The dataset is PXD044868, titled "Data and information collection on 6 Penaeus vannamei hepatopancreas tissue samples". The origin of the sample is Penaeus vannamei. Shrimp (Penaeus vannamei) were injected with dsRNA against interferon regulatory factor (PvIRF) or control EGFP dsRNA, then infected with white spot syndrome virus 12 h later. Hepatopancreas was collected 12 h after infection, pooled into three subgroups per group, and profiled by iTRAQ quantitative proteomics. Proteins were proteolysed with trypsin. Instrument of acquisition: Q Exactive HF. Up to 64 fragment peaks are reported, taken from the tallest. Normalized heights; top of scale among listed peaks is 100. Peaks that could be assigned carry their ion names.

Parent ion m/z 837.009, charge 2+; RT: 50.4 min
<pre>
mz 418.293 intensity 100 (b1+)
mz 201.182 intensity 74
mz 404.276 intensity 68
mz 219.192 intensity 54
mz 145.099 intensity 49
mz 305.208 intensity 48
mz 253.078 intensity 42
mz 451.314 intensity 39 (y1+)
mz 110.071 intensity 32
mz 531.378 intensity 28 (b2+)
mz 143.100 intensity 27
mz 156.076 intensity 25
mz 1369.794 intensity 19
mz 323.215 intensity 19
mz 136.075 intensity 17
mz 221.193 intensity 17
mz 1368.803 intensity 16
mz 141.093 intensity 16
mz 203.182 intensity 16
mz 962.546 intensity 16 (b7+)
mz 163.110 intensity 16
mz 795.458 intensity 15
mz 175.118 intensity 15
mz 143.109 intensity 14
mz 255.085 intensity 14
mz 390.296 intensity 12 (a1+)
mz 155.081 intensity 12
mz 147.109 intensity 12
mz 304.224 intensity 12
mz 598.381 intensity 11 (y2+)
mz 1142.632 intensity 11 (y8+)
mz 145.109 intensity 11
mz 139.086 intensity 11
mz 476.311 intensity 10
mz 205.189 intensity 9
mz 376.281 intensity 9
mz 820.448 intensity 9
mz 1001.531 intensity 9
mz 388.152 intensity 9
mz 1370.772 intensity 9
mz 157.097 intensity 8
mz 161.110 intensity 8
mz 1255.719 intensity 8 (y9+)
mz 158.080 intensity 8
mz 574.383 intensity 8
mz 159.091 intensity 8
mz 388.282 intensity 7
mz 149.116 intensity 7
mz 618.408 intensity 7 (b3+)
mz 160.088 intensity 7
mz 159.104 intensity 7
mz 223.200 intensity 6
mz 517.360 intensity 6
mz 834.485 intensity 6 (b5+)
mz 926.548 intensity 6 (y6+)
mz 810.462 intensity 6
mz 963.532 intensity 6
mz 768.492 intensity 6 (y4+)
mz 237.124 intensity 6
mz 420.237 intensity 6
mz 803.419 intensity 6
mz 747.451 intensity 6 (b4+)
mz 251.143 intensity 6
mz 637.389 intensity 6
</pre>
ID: [+304.2054]-LISESAGLFK[+304.2054]
Match confidence: firm, 99%
Molecular formula: C63[13C]14H129N17[15N]2O21
Calculated mass: 1672.0021 Da
Intensity explained: 23%
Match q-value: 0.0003
From protein: 3-dehydrosphinganine reductase (C7M84_003948, A0A3R7QTC3)
Taxon: Penaeus vannamei
Observed mass: 1672.003 Da
Order not shown by the fragments: none